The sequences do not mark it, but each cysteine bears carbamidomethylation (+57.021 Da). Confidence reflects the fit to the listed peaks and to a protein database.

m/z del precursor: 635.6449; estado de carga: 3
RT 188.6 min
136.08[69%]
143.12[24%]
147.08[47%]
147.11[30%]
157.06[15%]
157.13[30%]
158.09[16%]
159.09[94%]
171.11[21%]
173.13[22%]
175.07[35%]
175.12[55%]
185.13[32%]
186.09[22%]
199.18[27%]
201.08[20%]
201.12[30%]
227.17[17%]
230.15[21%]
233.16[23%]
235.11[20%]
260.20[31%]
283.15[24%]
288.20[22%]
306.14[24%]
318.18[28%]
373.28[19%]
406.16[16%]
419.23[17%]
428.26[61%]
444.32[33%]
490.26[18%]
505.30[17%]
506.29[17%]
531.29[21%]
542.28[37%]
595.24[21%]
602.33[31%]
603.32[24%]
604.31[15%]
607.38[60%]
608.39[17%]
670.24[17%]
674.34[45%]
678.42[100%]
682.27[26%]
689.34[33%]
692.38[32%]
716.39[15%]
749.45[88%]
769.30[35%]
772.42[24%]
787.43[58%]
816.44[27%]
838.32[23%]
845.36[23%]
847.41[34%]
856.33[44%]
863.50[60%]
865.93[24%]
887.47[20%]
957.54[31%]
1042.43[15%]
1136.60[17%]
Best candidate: SSGN(+0.98)AHDVSWNAAYALIK
ID confidence: highly likely, 95%
Mods: deamidation on N4; Chemical formula: C84H125N23O28; Theoretical neutral mass: 1903.9064 Da; Mass error: +3.4 ppm; Share of listed intensity explained: 52%; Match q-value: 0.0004; Neutral mass: 1903.913 Da; Order not shown by the fragments: G3-D7
Peak annotations:
| m/z | ion |
|---|---|
| 136.08 | Y immonium |
| 147.08 | a2 |
| 147.11 | y1 |
| 157.06 | b2-H2O |
| 157.13 | int. AL-CO |
| 158.09 | int. NA-CO |
| 159.09 | W immonium |
| 175.07 | b2 |
| 185.13 | int. AL |
| 186.09 | int. NA |
| 199.18 | int. LI-CO |
| 227.17 | int. LI |
| 235.11 | int. AY |
| 260.20 | y2 |
| 306.14 | int. AAY |
| 373.28 | y3 |
| 444.32 | y4 |
| 607.38 | y5 |
| 670.24 | b7 |
| 678.42 | y6 |
| 749.45 | y7 |
| 769.30 | b8 |
| 838.32 | b9-H2O |
| 856.33 | b9 |
| 863.50 | y8 |
| 865.93 | y16^2 |
| 1042.43 | b10 |
| 1136.60 | y10 |

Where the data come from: Conditions of this sample: organism: Synechococcus; treatment: cyanophage infection. The proteins underwent trypsin digestion. Recorded with HCD fragmentation (instrument: Q Exactive).